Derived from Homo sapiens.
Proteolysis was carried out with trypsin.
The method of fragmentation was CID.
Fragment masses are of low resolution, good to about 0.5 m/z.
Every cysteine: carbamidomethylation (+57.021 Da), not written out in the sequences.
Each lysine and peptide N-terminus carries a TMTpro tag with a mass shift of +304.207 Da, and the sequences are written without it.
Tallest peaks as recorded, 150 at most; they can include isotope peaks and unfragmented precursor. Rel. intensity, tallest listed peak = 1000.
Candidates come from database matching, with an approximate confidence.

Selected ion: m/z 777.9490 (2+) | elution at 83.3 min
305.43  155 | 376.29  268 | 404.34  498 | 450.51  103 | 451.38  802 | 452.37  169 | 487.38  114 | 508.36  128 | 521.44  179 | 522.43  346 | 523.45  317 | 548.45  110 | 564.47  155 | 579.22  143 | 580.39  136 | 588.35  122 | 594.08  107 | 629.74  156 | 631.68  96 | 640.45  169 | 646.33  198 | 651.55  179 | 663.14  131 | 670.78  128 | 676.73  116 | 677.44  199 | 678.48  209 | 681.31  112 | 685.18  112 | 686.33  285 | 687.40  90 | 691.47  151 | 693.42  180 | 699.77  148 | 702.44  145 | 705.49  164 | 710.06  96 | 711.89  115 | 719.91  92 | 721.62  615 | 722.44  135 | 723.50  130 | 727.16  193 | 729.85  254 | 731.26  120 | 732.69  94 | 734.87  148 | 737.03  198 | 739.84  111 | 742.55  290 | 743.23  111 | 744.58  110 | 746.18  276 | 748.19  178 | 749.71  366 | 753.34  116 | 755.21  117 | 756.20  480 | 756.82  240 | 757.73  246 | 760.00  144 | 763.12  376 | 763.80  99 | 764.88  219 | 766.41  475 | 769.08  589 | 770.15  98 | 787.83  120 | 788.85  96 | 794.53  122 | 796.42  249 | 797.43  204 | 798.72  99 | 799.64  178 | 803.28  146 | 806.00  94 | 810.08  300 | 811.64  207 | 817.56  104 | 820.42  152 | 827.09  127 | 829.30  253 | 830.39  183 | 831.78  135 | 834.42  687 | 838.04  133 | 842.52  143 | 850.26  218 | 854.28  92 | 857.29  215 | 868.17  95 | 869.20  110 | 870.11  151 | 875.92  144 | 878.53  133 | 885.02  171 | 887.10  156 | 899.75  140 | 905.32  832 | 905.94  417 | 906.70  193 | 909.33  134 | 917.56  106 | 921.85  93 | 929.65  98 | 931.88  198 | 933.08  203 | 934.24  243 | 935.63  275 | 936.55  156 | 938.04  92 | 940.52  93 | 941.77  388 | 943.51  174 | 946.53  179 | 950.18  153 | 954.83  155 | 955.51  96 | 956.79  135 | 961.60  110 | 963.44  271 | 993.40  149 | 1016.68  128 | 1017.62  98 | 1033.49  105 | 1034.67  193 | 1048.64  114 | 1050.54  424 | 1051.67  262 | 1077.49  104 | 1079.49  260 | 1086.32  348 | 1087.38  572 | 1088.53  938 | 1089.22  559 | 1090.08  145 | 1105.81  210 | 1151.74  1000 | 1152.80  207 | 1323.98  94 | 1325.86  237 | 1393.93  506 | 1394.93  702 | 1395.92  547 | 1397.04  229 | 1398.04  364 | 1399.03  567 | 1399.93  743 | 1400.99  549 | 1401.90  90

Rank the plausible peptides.
VTSLETVAQFR 99%

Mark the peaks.
a1 376.29
b1 404.34
b2-H2O 487.38
y4 521.44
a3 564.47
a4 677.44
b4 705.49
y6 721.62
y6 13C 722.44
parent-H2O²⁺ 769.08
b5 834.42
b6-H2O 917.56
b6 935.63
b6 13C 936.55
y8 963.44
b7-H2O 1016.68
b7-H2O 13C 1017.62
b7 1034.67
y9 1050.54
y9 13C 1051.67
b8 1105.81
y10 1151.74
y10 13C 1152.80